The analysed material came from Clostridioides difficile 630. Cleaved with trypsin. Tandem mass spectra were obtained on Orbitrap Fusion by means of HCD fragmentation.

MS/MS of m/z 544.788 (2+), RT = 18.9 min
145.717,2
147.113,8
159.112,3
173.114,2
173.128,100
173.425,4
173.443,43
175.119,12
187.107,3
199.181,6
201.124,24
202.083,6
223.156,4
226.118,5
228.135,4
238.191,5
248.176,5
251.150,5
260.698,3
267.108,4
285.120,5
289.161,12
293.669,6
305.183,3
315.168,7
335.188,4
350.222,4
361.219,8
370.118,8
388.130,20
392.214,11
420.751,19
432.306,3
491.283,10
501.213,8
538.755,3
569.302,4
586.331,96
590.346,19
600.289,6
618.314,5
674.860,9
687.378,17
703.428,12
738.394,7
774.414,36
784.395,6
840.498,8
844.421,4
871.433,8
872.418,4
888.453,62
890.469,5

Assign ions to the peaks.
mz,ion
173.128,a2
586.331,y5
888.453,y8
774.414,y7
201.124,b2
687.378,y6
175.119,y1
871.433,y8-NH3
361.219,y3
315.168,b3
202.083,NS internal
293.669,y5++
226.118,PQ internal
569.302,y5-NH3
335.188,y6-H2O++
228.135,LN internal
187.107,SV internal
159.112,SV-CO internal

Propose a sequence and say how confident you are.
SLNSTPQSVR
Chance of being right: 0.99
Other candidates: none found